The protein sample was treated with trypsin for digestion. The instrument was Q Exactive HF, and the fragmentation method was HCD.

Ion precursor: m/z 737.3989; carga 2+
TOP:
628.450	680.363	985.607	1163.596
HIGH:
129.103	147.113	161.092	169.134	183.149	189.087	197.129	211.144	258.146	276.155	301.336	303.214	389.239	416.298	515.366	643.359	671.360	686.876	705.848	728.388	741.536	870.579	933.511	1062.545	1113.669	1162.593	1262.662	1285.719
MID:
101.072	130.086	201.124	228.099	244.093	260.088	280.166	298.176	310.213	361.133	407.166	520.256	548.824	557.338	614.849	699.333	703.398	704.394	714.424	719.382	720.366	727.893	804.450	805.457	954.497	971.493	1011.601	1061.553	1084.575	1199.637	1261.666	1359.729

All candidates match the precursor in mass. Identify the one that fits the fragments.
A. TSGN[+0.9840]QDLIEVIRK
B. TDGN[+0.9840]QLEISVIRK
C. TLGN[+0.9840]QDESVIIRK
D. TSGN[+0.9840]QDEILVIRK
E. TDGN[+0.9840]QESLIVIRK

Option D, TSGN[+0.9840]QDEILVIRK.

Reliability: 99%
Identified fragments: y1 +K 147.113; y2 +R 303.214; y3 +I 416.298; y4 +V 515.366; y5 +L 628.450; y6 +I 741.536; y7 +E 870.579; y8 +D 985.607; y9 +Q 1113.669; y9(2+) 557.338; y10(2+) +N[+0.9840] 614.849; y11 +G 1285.719; y11(2+) 643.359; y12(2+) +S 686.876; b2 +TS 189.087; b4 +GN[+0.9840] 361.133; y1-H2O 129.103; y1-NH3 130.086; y9-NH3(2+) 548.824; b3-H2O 228.099; a2 161.092; precursor-H2O(2+) 728.388; N[+0.9840]Q internal 244.093; SGN[+0.9840] internal 260.088; imm. Q 101.072